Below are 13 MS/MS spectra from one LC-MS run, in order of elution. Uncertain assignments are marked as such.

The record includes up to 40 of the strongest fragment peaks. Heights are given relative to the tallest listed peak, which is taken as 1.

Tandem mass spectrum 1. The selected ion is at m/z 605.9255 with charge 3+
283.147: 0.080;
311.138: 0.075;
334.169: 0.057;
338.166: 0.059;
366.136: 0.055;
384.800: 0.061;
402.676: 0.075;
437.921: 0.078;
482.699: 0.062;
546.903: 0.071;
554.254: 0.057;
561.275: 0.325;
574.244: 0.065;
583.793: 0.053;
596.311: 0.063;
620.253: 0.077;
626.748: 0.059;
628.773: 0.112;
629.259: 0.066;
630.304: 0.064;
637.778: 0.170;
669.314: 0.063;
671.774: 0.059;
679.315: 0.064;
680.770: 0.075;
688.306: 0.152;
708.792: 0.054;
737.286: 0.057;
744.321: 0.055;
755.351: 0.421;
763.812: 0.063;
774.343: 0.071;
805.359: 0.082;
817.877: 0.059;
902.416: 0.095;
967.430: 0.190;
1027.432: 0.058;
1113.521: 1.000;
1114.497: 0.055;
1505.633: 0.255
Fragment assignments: 561.28 = y5, 755.35 = y7 +GH, 902.42 = y8 +F, 1113.52 = y10 +PN, 1505.63 = y13 +MTC[Carbamidomethyl], 311.14 = b2 +YF, 628.77 = y11-NH3(2+), 744.32 = y13-H2O(2+), 283.15 = a2
Leading candidate: YFMTC[Carbamidomethyl]PNFGHGGHYK
Chance of being right: 0.90
Could also be: none
PTMs: carbamidomethylation on C5

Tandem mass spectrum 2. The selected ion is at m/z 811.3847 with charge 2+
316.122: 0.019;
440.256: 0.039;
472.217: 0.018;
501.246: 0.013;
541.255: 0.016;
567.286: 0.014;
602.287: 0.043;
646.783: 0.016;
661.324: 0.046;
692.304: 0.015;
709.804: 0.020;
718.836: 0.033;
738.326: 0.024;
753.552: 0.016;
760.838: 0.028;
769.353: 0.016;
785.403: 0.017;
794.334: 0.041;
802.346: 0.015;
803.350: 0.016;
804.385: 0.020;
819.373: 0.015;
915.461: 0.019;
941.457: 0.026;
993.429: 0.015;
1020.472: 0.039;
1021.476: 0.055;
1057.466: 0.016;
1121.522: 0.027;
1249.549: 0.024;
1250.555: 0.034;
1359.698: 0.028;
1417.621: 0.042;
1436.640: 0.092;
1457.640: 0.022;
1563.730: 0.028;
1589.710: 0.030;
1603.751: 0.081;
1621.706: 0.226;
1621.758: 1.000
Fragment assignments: 661.32 = y5, 1020.47 = y8 +PFD, 1121.52 = y9 +T, 1250.56 = y10 +E, 1436.64 = y11 +W, 718.84 = y11(2+), 501.25 = b4, 602.29 = b5 +T, 738.33 = b12(2+), 709.80 = y11-H2O(2+), 472.22 = b8-H2O(2+), 1457.64 = b12-H2O, 1621.76 = prec
Leading candidate: GKWETPFDHEFTK
Chance of being right: 0.99
Could also be: none
PTMs: none

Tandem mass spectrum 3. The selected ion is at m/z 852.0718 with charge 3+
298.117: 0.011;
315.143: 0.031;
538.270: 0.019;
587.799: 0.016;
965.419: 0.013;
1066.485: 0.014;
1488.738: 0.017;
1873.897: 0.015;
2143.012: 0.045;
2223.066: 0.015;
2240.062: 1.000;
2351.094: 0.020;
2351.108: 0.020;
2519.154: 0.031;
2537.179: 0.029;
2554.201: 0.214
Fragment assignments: 965.42 = y9, 1066.49 = y10 +T, 1873.90 = y17, 2143.01 = y20 +PAT, 2240.06 = y21 +P, 315.14 = b2 +WQ, 1488.74 = b13, 2223.07 = y21-NH3, 2351.11 = y22-NH3, 298.12 = b2-NH3, 2554.20 = prec
Leading candidate: WQPPATHITGYHVTYEESGGAPR
Chance of being right: 0.60
Could also be: none

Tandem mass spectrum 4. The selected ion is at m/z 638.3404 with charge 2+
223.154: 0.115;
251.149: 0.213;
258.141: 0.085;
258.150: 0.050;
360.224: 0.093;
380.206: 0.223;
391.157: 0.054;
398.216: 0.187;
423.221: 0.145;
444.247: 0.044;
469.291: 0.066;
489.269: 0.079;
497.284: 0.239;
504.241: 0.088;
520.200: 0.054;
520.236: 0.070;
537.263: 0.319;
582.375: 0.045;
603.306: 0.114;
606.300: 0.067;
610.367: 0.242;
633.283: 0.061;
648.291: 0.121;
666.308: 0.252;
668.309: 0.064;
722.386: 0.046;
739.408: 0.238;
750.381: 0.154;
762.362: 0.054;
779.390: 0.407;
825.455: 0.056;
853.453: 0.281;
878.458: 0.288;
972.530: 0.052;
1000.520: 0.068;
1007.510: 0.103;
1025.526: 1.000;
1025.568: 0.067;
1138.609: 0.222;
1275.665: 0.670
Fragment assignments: 423.22 = y3 +FEK, 537.26 = y4 +N, 666.31 = y5 +E, 779.39 = y6 +L, 878.46 = y7 +V, 1025.53 = y8 +F, 1138.61 = y9 +I, 251.15 = b2 +HI, 398.22 = b3 +F, 497.28 = b4 +V, 610.37 = b5 +L, 739.41 = b6 +E, 853.45 = b7 +N, 1000.52 = b8 +F, 258.14 = y2-H2O, 520.24 = y4-NH3, 648.29 = y5-H2O, 762.36 = y6-NH3, 1007.51 = y8-H2O, 380.21 = b3-H2O, 223.15 = a2, 469.29 = a4, 582.38 = a5, 825.46 = a7, 972.53 = a8, 1275.67 = prec, 360.22 = internal IFV, 391.16 = internal ENF, 489.27 = internal FVLE, 504.24 = internal LENF, 520.20 = internal ENFE
Leading candidate: HIFVLENFEK
Chance of being right: 0.99
Could also be: none
PTMs: none

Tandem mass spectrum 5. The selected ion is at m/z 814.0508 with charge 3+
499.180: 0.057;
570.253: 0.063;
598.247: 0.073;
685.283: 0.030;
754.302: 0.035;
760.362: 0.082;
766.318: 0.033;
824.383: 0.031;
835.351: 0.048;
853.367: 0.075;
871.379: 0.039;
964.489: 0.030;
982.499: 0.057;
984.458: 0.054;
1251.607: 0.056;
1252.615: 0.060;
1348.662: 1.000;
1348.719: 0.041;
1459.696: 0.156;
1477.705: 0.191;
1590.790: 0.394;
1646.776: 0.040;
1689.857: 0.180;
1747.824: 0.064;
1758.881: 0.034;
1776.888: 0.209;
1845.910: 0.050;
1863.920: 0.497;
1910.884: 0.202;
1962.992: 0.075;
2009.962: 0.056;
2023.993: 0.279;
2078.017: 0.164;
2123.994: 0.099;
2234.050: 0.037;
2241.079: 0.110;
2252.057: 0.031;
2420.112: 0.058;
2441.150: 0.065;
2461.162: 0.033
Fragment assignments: 964.49 = y7, 1646.78 = y13, 1747.82 = y14 +T, 1910.88 = y15 +Y, 2009.96 = y16 +V, 2123.99 = y17 +N, 2252.06 = y18 +Q, 2234.05 = y18-H2O
Leading candidate: TSQNVYTWSSNHALAWYQQR
Chance of being right: 0.90
Could also be: none
PTMs: none

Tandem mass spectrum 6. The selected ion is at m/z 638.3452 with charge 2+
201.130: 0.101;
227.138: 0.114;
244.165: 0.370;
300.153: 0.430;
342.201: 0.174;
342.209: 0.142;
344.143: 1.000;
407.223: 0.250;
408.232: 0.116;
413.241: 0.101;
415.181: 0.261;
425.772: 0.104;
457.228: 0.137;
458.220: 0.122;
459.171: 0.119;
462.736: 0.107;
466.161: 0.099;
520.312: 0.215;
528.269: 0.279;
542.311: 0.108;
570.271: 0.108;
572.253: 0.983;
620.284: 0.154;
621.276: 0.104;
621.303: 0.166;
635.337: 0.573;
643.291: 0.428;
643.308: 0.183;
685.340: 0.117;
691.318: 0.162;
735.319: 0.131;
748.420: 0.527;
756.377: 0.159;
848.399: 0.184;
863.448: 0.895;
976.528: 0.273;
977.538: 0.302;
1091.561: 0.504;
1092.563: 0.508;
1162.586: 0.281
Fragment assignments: 244.17 = y2 +PK, 407.22 = y3 +Y, 520.31 = y4 +L, 635.34 = y5 +D, 748.42 = y6 +I, 863.45 = y7 +D, 976.53 = y8 +I, 1091.56 = y9 +D, 1162.59 = y10 +A, 300.15 = b3 +IAD, 413.24 = b4 +I, 528.27 = b5 +D, 756.38 = b7 +ID, 227.14 = y2-NH3, 342.20 = internal IDI, 344.14 = internal DID, 415.18 = internal ADID, 457.23 = internal DIDI, 977.54 = y8 M+1, 1092.56 = y9 M+1
Leading candidate: IADIDIDLYPK
Chance of being right: 0.99
Could also be: none
PTMs: none

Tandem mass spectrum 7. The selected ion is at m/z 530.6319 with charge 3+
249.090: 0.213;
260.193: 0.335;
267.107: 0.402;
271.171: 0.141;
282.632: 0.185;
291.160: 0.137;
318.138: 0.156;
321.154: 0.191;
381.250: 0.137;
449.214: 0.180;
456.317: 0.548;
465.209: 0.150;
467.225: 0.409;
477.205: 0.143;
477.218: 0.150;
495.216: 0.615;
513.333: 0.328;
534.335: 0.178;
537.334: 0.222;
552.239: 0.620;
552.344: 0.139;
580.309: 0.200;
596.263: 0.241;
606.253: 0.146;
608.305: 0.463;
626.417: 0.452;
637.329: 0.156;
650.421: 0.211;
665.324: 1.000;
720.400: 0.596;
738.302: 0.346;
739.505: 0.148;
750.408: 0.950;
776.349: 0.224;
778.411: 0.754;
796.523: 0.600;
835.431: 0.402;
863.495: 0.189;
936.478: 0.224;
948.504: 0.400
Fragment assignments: 260.19 = y2 +IK, 456.32 = y4 +PV, 513.33 = y5 +G, 626.42 = y6 +L, 739.51 = y7 +I, 796.52 = y8 +G, 776.35 = b7-H2O
Leading candidate: GELDEHLGILGPVIK
Chance of being right: 0.90
Could also be: none
PTMs: none

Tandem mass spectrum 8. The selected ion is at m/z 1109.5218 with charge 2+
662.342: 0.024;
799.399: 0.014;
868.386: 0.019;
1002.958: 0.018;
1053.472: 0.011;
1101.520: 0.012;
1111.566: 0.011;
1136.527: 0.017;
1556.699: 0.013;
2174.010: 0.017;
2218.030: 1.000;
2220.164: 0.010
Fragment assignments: 662.34 = y5, 799.40 = y6 +H, 1136.53 = y9 +SSY, 868.39 = b8, 1556.70 = b14, 2218.03 = prec
Leading candidate: LTC[Carbamidomethyl]TTSGFTLSSYHMAWVR
Chance of being right: 0.60
Could also be: none

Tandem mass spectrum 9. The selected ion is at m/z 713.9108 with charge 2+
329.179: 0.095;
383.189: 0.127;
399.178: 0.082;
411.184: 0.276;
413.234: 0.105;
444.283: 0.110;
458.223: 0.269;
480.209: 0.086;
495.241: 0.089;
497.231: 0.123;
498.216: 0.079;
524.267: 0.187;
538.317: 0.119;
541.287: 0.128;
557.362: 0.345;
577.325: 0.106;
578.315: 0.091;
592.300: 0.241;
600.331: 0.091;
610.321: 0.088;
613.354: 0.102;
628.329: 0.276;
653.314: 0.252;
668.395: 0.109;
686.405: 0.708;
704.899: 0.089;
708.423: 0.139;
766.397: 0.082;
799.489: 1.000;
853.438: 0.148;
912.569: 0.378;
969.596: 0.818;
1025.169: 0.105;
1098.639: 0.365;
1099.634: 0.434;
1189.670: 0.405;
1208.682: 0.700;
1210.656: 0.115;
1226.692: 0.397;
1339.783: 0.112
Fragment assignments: 444.28 = y4, 557.36 = y5 +L, 686.41 = y6 +E, 799.49 = y7 +L, 912.57 = y8 +L, 969.60 = y9 +G, 1098.64 = y10 +E, 1226.69 = y11 +Q, 1339.78 = y12 +L, 329.18 = b3 +SLQ, 458.22 = b4 +E, 628.33 = b6 +GL, 668.40 = y6-H2O, 1208.68 = y11-H2O, 497.23 = b5-H2O, 498.22 = b5-NH3, 610.32 = b6-H2O, 853.44 = b8-NH3, 600.33 = a6, 704.90 = prec-H2O(2+), 413.23 = internal EGLL, 1099.63 = y10 M+1
Leading candidate: SLQEGLLELSLPK
Chance of being right: 0.99
Could also be: none
PTMs: none

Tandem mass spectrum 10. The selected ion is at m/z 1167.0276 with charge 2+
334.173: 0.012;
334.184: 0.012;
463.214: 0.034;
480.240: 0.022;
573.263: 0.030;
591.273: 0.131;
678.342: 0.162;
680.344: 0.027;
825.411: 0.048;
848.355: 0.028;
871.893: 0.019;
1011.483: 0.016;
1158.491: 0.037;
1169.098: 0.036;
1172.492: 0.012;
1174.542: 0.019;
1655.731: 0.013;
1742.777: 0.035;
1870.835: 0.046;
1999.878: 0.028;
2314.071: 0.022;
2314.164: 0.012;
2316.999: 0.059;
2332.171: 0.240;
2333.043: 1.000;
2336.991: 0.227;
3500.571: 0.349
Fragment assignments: 678.34 = y6, 825.41 = y7 +F, 1011.48 = y8 +W, 1174.54 = y9 +Y, 1742.78 = y14, 871.89 = y14(2+), 1870.84 = y15 +Q, 1999.88 = y16 +E, 334.17 = b3 +SFV, 463.21 = b4 +E, 591.27 = b5 +Q, 848.36 = b7 +PC[Carbamidomethyl], 573.26 = b5-H2O, 2333.04 = prec
Leading candidate: SFVEQPC[Carbamidomethyl]PDVYWFPAFSEK
Chance of being right: 0.90
Could also be: none
PTMs: carbamidomethylation on C7

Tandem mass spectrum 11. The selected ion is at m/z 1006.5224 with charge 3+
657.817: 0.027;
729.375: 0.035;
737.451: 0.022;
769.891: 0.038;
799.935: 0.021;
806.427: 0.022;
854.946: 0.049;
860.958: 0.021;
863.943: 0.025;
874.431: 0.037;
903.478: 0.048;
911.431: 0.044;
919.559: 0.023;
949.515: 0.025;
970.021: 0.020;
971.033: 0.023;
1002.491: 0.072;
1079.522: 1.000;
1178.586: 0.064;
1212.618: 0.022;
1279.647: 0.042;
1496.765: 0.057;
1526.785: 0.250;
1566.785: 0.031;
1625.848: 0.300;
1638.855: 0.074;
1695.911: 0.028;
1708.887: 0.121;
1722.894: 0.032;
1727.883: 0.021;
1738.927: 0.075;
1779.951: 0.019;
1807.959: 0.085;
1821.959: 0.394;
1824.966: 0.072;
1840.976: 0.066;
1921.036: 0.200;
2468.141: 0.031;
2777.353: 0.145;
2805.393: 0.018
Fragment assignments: 911.43 = y7, 1079.52 = y9 +PA, 1178.59 = y10 +V, 1279.65 = y11 +T, 903.48 = y16(2+), 2805.39 = y25, 874.43 = b8, 1002.49 = b9 +Q, 1212.62 = b11 +PI, 1526.79 = b14 +KDA, 1625.85 = b15 +V, 1738.93 = b16 +I, 970.02 = b18(2+) +TV, 860.96 = b16-H2O(2+), 1821.96 = b17-H2O, 1921.04 = b18-H2O
Leading candidate: VLAQDFAEQPIKDAVITVPAFFNQAER
Chance of being right: 0.90
Could also be: none
PTMs: none

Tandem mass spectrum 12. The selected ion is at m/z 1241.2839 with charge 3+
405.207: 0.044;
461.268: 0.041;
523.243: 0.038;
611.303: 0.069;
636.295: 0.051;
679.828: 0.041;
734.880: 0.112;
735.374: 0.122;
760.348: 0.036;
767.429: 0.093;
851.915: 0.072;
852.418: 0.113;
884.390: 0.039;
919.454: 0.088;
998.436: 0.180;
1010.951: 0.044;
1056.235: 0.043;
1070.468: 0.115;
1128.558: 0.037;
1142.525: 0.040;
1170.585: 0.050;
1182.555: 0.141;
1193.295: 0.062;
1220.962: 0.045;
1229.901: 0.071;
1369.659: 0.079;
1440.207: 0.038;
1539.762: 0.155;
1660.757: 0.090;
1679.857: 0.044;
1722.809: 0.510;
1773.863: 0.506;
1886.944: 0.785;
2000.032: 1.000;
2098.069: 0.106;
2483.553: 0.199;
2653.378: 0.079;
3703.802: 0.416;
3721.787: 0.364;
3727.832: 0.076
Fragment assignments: 611.30 = y5, 884.39 = y8 +SAD, 998.44 = y9 +N, 1182.56 = y11 +IA, 1722.81 = y16, 760.35 = b7, 1142.53 = b11, 1369.66 = b13 +QV, 1539.76 = b15 +VA, 1773.86 = b17 +YA, 1886.94 = b18 +I, 2000.03 = b19 +L, 2653.38 = b25
Leading candidate: LTVSPDM[Oxidation]APDVQVVAYAILPNETVIANSADFSTEK
Chance of being right: 0.90
Could also be: none
PTMs: oxidation on M7

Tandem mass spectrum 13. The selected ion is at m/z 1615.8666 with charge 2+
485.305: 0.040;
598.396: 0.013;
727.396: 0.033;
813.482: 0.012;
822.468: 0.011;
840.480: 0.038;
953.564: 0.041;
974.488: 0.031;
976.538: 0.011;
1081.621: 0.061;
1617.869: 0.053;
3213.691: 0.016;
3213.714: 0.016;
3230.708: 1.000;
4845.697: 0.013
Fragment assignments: 485.31 = y4, 598.40 = y5 +L, 813.48 = y7 +SQ, 976.54 = y8 +Y, 727.40 = b7, 840.48 = b8 +L, 953.56 = b9 +L, 1081.62 = b10 +Q, 822.47 = b8-H2O, 3230.71 = prec
Leading candidate: AIDQSVLLLQPEQELTVDYVYSQLPLQK
Chance of being right: 0.90
Could also be: none
PTMs: none

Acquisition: Whole fluids stacked on NuPAGE gel and in-gel trypsin digested; HPLC fractions digested in solution. nanoLC on Aurora C18 column with 120 min (fluids) or 40 min (fractions) gradient, timsTOF Pro PASEF DDA. Enzymatic digestion was performed using trypsin. Mass spectrometer: timsTOF Pro.